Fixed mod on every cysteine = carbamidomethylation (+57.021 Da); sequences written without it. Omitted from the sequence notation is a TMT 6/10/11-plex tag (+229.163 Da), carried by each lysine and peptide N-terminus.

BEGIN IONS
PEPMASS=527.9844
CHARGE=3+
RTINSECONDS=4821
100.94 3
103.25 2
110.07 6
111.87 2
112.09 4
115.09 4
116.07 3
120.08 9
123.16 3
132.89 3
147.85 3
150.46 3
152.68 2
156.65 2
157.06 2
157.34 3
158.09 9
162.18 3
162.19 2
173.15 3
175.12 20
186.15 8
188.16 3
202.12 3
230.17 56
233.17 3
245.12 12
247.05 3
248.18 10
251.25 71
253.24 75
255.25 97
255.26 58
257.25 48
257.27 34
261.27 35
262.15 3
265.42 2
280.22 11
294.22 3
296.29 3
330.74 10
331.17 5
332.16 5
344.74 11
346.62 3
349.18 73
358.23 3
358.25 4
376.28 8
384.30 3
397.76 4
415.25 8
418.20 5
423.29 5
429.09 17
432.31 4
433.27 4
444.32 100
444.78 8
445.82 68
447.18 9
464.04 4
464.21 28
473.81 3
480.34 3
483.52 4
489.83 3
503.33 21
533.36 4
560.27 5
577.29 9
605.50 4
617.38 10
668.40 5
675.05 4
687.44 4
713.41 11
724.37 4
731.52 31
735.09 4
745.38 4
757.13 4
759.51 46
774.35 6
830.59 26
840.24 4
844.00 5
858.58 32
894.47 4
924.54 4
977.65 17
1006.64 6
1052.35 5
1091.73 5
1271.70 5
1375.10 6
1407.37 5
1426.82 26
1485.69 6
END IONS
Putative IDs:
  KTAVFIN(+0.98)SSR: secure, 99%
PTMs: deamidation on N7 | Elemental formula: C65[13C]8H122N16[15N]2O20 | Theoretical neutral mass: 1580.9292 Da | Error: +1.4 ppm | Bonds covered: 9 of 9 | From protein: Glyoxylate reductase/hydroxypyruvate reductase (A0A3Q2E2E1) | Organism: Cyprinodon variegatus | Order not fixed by the main ion series: none
Matched peaks: 175.12 -> y1, 262.15 -> y2, 349.18 -> y3, 464.21 -> y4, 577.29 -> y5, 724.37 -> y6, 894.47 -> y8, 294.22 -> b1²⁺, 344.74 -> b2²⁺, 759.51 -> b3, 858.58 -> b4, 503.33 -> b5²⁺, 617.38 -> b7²⁺, 158.09 -> y1-NH3, 245.12 -> y2-NH3, 331.17 -> y3-H2O, 332.16 -> y3-NH3, 447.18 -> y4-NH3, 560.27 -> y5-NH3, 731.52 -> a3, 830.59 -> a4, 112.09 -> imm(R-NH3), 120.08 -> imm(F), 230.17 -> whole tag

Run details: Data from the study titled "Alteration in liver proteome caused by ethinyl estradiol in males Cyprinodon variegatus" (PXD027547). organism=Cyprinodon variegatus. Experimental condition: run type: fraction series; material: liver; sex: male; TMT mix: 5 ethinyl estradiol 100 ng/L pools and 5 solvent control (DMSO) pools; time: 7 days exposure. Enzyme: trypsin. The instrument was LTQ Orbitrap Elite.